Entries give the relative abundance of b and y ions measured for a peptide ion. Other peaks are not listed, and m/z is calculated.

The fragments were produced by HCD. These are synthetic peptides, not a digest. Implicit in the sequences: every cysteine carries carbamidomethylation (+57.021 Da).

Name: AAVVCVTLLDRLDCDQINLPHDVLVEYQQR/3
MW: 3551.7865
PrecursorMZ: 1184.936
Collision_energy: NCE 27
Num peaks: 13
242.15 14 b3
594.30 14 y4
692.35 100 y11^2
723.34 14 y5
822.41 14 y6
926.49 14 y15^2
935.49 14 y7
1034.56 14 y8
1064.02 14 y17^2
1085.55 29 b19^2
1256.12 14 y20^2
1383.70 86 y11
1426.77 14 b13

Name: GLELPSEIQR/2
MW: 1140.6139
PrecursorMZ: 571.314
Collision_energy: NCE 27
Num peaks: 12
171.11 30 b2
175.12 2 y1
300.16 49 b3
303.18 1 y2
365.20 21 y6^2
413.24 7 b4
416.26 2 y3
421.74 7 y7^2
632.34 4 y5
729.39 100 y6
842.47 12 y7
971.52 6 y8

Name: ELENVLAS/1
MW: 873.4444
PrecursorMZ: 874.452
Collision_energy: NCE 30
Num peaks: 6
243.13 36 b2
372.18 33 b3
486.22 63 b4
585.29 100 b5
698.37 17 b6
769.41 9 b7

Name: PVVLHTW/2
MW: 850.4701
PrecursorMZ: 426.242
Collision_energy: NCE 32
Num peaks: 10
197.13 100 b2
205.10 72 y1
273.67 44 b5^2
296.20 55 b3
306.14 64 y2
409.28 23 b4
443.20 90 y3
556.29 24 y4
655.36 73 y5
754.42 39 y6

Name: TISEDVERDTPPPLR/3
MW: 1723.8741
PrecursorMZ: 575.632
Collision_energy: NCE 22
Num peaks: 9
215.14 14 b2
290.18 4 y5^2
482.31 2 y4
573.77 2 b10^2
579.36 4 y5
590.33 2 y10^2
647.84 3 y11^2
712.36 4 y12^2
755.88 100 y13^2